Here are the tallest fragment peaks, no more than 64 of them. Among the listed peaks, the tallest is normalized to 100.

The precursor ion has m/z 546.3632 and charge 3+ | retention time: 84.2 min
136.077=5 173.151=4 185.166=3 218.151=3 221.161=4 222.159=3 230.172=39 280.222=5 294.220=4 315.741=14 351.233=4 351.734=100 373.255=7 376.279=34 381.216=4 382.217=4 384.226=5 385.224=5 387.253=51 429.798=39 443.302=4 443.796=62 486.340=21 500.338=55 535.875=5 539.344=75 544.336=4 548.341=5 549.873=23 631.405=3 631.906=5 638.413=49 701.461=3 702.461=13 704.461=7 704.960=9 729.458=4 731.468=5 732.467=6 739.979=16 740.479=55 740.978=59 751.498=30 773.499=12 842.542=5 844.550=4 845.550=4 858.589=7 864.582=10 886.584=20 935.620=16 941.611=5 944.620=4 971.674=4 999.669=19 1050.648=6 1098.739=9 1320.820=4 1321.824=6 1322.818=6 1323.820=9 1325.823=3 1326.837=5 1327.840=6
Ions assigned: 136.077 -> imm Y, 230.172 -> whole tag, 294.220 -> b1(2+), 351.734 -> b2(2+), 376.279 -> y1, 387.253 -> b3(2+), 443.796 -> b4(2+), 500.338 -> b5(2+), 539.344 -> y2, 549.873 -> b6(2+), 631.405 -> b7(2+), 631.906 -> b7(2+)+i, 638.413 -> y3, 702.461 -> b2, 751.498 -> y4, 773.499 -> b3, 858.589 -> a4, 864.582 -> y5, 886.584 -> b4, 935.620 -> y6, 971.674 -> a5, 999.669 -> b5, 1050.648 -> y7, 1098.739 -> b6
Top hit: (tmt)-K(tmt)DALLVYK(tmt) (99%)
PTMs: a TMT 6/10/11-plex tag on the N-terminus, a TMT 6/10/11-plex tag on K1 and a TMT 6/10/11-plex tag on K8; Error: +8.9 ppm; Matched intensity: 64%; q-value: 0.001; Source protein: Propeptide PepSY amd peptidase M4 (Dhaf_1316, B8G254); Residues whose order the peaks leave open: none

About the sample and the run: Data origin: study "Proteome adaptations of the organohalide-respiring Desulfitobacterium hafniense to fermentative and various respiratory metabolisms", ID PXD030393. The sample derives from Desulfitobacterium hafniense DCB-2. The peptides come from proteins digested with trypsin. How were the spectra acquired? On Orbitrap Fusion Lumos, using HCD.